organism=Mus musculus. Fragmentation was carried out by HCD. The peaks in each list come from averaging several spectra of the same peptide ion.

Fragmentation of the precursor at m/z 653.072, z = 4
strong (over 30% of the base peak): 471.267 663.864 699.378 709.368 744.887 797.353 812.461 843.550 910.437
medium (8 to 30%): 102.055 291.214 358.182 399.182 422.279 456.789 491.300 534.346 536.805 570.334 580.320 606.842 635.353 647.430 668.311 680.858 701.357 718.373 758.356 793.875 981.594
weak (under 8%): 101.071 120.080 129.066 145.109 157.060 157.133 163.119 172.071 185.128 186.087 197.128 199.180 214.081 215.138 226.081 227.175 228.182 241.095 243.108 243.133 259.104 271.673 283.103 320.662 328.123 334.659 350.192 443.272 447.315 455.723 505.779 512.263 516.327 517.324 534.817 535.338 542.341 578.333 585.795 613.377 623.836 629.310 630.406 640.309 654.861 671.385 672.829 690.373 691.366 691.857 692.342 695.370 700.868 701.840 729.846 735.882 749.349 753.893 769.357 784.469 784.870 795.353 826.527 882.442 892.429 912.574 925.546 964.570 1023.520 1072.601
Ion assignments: internal AG-CO at 101.071; immonium E at 102.055; internal AG at 129.066; cleaved tag at 145.109; internal LA-CO at 157.133; internal GGG at 172.071; internal LA at 185.128; internal AGG at 186.087; internal PV at 197.128; internal LL-CO at 199.180; internal EL-CO at 215.138; internal LL at 227.175; internal AGGG at 243.108; internal EL at 243.133; internal GGGS at 259.104; y1 at 291.214; b3-H3PO4 at 358.182; y6++ at 422.279; y2 at 447.315; y7-H3PO4++ at 456.789; b4-H3PO4 at 471.267; y7++ at 505.779; y3-NH3 at 517.324; y3 at 534.346; y8-H3PO4++ at 536.805; b5-H3PO4 at 570.334; y9-H3PO4++ at 580.320; y8++ at 585.795; y10-H3PO4++ at 623.836; y9++ at 629.310; y4-NH3 at 630.406; a5 at 640.309; y4 at 647.430; b5 at 668.311; y10++ at 672.829; y12-H3PO4++ at 680.858; b6-H3PO4 at 699.378; y13-H3PO4++ at 709.368; y12++ at 729.846; y14-H3PO4++ at 744.887; y13-H2O++ at 749.349; y13++ at 758.356; a6 at 769.357; y14-H2O++ at 784.870; y14++ at 793.875; b6 at 797.353; b7-H3PO4 at 812.461; y6-NH3 at 826.527; y6 at 843.550; a7 at 882.442; b7-H2O at 892.429; b7 at 910.437; y7-H3PO4 at 912.574; b8-H3PO4 at 925.546; b8 at 1023.520; y8-H3PO4 at 1072.601
Proposed sequence: (+144.10)-SGS(+79.97)IVELLAGGGSSC(+57.02)S(+79.97)PVLSRK(+144.10)
How sure: more likely than not, 65%
Other candidates: (+144.10)-S(+79.97)GSIVELLAGGGSSC(+57.02)S(+79.97)PVLSRK(+144.10) (less likely, 30%)
Organism: Mus musculus